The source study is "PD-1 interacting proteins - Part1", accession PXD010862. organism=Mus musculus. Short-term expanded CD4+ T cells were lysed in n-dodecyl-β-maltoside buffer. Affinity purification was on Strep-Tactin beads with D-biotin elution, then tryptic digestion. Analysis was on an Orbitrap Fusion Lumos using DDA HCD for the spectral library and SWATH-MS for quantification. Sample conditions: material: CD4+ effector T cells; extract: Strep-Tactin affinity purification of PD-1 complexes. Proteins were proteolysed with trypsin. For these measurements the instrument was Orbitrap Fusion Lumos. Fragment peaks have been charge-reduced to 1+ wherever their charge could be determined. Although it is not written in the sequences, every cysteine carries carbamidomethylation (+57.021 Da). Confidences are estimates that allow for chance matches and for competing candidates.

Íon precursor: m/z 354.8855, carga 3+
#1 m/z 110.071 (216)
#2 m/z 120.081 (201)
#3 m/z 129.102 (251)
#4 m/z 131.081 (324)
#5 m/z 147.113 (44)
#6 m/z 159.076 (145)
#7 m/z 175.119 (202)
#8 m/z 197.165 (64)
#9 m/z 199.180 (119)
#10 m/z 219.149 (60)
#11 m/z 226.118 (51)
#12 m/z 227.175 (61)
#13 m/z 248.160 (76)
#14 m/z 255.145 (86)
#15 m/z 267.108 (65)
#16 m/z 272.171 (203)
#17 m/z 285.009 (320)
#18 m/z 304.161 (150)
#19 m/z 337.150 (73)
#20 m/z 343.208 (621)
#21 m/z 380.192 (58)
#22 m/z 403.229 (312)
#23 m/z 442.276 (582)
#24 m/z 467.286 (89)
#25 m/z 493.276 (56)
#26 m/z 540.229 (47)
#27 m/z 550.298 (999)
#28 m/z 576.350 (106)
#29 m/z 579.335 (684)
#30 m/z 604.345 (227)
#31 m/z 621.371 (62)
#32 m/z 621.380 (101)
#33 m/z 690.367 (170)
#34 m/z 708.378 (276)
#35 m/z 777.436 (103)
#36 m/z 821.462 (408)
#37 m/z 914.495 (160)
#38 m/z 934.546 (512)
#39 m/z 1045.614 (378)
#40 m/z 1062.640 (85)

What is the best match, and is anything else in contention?
- KLLEHVAPR (prob. 99%)

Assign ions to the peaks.
immonium H	110.071
y1	175.119
int LL-CO	199.180
int LL	227.175
y2-NH3	255.145
int EH	267.108
y2	272.171
y3	343.208
int LEH	380.192
y4	442.276
b4-NH3	467.286
int LLEH	493.276
y5	579.335
b5-NH3	604.345
b5	621.371
y6-H2O	690.367
y6	708.378
y7	821.462
y8	934.546
parent	1062.640

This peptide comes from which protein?
Signal-induced proliferation-associated protein 1 (Sipa1, P46062), residues 289 to 297.

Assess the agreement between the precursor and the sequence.
Computed m/z 354.8855, giving +0.1 ppm error.